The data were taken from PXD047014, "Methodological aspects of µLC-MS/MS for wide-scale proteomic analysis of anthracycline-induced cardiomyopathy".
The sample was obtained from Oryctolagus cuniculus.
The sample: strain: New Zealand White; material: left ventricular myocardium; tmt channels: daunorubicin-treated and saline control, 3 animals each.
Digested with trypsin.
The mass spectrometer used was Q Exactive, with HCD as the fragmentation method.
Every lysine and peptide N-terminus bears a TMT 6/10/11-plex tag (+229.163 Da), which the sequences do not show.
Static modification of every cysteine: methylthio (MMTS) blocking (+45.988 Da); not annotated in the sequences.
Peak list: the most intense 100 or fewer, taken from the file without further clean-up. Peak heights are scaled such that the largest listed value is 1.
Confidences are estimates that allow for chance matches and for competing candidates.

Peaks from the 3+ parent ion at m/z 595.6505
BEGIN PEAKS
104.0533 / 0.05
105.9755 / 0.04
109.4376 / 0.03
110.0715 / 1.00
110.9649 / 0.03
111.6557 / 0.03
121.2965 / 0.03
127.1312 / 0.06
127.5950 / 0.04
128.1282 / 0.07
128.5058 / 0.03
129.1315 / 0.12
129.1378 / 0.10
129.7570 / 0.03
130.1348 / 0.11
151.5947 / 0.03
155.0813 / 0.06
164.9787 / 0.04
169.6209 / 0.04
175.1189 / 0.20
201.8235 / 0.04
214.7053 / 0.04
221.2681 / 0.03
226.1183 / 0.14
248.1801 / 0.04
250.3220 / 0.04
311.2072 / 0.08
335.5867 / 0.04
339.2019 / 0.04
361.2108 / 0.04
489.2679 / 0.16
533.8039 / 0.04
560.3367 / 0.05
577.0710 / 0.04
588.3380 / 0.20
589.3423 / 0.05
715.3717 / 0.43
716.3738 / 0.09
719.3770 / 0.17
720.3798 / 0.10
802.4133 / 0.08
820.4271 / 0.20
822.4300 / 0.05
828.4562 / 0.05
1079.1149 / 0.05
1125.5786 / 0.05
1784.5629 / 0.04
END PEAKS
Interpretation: MQVMTHLPGAISDR, confident
PTMs: only the fixed ones
Formula: C73[13C]4H130N21[15N]O22S2
Monoisotopic mass: 1783.9276 Da
Error: +1.2 ppm
Cleavages seen: 8 of 13
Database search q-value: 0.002
Residues whose order the peaks leave open: P8-D13
Identified fragments: 175.1189 [y1] | 715.3717 [y7] | 828.4562 [y8] | 361.2108 [b1] | 489.2679 [b2] | 588.3380 [b3] | 719.3770 [b4] | 820.4271 [b5] | 802.4133 [b5-H2O] | 560.3367 [a3] | 155.0813 [internal PG] | 226.1183 [internal PGA] | 339.2019 [internal LPGA] | 104.0533 [imm(M)] | 110.0715 [imm(H)] | 127.1312 [reporter] | 128.1282 [reporter] | 129.1315 [reporter] | 129.1378 [reporter] | 130.1348 [reporter] | 589.3423 [b3 13C] | 716.3738 [y7 13C] | 720.3798 [b4 13C]